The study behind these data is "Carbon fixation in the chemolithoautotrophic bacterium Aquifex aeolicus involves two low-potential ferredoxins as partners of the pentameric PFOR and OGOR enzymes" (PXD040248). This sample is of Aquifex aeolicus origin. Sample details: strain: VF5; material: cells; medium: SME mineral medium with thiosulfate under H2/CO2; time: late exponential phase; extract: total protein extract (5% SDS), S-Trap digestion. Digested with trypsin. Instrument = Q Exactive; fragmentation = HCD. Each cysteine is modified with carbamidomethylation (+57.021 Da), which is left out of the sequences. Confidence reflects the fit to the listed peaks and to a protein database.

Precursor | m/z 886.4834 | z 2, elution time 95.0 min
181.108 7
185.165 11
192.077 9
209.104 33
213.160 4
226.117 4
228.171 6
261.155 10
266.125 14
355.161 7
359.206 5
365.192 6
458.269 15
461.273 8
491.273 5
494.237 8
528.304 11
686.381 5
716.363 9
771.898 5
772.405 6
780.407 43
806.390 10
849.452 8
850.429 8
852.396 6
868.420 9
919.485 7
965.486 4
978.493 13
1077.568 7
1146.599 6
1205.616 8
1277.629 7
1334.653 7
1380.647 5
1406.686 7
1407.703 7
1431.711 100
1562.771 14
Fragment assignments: 359.206 (y3 +SPR) | 458.269 (y4 +V) | 686.381 (y6 +ID) | 849.452 (y7 +Y) | 978.493 (y8 +E) | 1077.568 (y9 +V) | 1205.616 (y10 +Q) | 1334.653 (y11 +E) | 1431.711 (y12 +P) | 716.363 (y12^2) | 780.407 (y13^2 +K) | 213.160 (b2 +LV) | 771.898 (y13-NH3^2) | 185.165 (a2) | 228.171 (internal VK) | 355.161 (internal PEQ) | 772.405 (y13-NH3^2 iso1)
Ranked matches:
#1 LVKPEQVEYIDVSPR | confident
PTMs: none; Calculated monoisotopic mass: 1770.9516 Da; Precursor mass error: +0.4 ppm; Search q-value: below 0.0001; Protein: DNA-directed RNA polymerase subunit beta (rpoB, O67762); Position in protein: 725-739
Probable co-eluting peptide: AHGVEMNLLSEESINK/2 at m/z 885.94, with 209.104 (b2) | 261.155 (y2) | 266.125 (b3) | 365.192 (b4) | 461.273 (y4) | 494.237 (b5) | 806.390 (y7) | 965.486 (b9) | 1146.599 (y10) | 1406.686 (y12) | 1562.771 (y14)